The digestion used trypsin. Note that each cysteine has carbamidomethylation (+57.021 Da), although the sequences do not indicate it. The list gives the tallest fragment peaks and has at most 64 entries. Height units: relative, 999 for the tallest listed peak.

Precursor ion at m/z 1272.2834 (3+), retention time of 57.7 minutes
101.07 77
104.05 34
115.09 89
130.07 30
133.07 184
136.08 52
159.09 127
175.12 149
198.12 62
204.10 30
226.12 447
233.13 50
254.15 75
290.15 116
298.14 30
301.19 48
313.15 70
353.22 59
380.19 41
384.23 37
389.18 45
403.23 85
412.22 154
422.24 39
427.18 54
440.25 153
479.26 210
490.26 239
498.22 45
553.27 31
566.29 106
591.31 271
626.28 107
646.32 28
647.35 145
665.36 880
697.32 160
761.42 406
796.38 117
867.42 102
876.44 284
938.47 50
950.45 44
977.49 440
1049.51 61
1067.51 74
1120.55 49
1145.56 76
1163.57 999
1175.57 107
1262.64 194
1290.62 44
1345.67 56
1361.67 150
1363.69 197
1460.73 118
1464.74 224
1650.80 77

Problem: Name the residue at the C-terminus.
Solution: Arginine (R)

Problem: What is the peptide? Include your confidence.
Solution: VSPQPGVPAEEAGAAVAAESSTGTWTTVWTDGLTSLDR (prob. 0.99)

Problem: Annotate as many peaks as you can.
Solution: 101.07 [immonium Q], 159.09 [immonium W], 175.12 [y1], 198.12 [int. PQ-CO], 226.12 [int. PQ], 254.15 [int. PGV], 290.15 [y2], 298.14 [int. PAE], 313.15 [int. SPQ], 380.19 [int. PQPG], 384.23 [a4], 389.18 [int. TWT], 403.23 [y3], 412.22 [b4], 422.24 [int. PGVPA], 427.18 [int. PAEE], 479.26 [int. PQPGV], 490.26 [y4], 498.22 [int. PAEEA], 566.29 [b6], 591.31 [y5], 647.35 [b7-H2O], 665.36 [b7], 761.42 [y7], 867.42 [y15-H2O^2], 876.44 [y8], 977.49 [y9], 1163.57 [y10], 1262.64 [y11], 1290.62 [b14], 1345.67 [y12-H2O], 1361.67 [b15], 1363.69 [y12], 1460.73 [b16], 1464.74 [y13], 1650.80 [y14]

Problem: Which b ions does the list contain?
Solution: b4, b6, b7, b14, b15 and b16.

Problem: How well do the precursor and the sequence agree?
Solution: The mass error is -1.3 ppm, as the calculated m/z is 1272.2851.